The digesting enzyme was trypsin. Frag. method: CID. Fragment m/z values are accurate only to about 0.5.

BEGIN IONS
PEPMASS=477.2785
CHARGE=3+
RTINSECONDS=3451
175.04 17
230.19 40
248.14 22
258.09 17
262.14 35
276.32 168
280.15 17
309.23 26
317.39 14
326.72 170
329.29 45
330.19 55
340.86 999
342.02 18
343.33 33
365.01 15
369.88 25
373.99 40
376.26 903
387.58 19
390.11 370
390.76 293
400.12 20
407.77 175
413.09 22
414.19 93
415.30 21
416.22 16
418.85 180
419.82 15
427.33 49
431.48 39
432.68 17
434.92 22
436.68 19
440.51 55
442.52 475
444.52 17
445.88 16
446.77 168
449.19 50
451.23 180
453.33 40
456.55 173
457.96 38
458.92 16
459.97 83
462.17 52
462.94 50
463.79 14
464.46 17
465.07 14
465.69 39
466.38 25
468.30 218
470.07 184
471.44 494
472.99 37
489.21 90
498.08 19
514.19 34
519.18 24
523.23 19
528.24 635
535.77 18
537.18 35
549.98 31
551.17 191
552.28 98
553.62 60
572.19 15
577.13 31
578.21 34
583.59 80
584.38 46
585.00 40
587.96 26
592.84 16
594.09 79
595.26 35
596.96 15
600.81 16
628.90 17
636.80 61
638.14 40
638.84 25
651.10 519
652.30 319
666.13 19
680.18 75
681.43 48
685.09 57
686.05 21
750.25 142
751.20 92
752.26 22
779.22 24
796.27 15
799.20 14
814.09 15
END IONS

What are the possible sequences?
[TMT6plex]-IHGDPSAFK[TMT6plex]
P(correct): 0.95
Other possibilities: n/a

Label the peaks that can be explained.
326.72: b4^2+ | 343.33: b1 | 376.26: y1 | 390.11: y5^2+ | 418.85: b6^2+ | 471.44: p-H2O^3+ | 528.24: b8^2+

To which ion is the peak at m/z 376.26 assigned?
Ion y1 is the peak at m/z 376.26: the last residue (K), charge 1+.

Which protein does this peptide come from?
Adhesion G-protein coupled receptor D1 (Adgrd1, Q80T32), residues 777 to 785.

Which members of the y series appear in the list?
y1 and y5.

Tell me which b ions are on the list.
b1, b4, b6 and b8.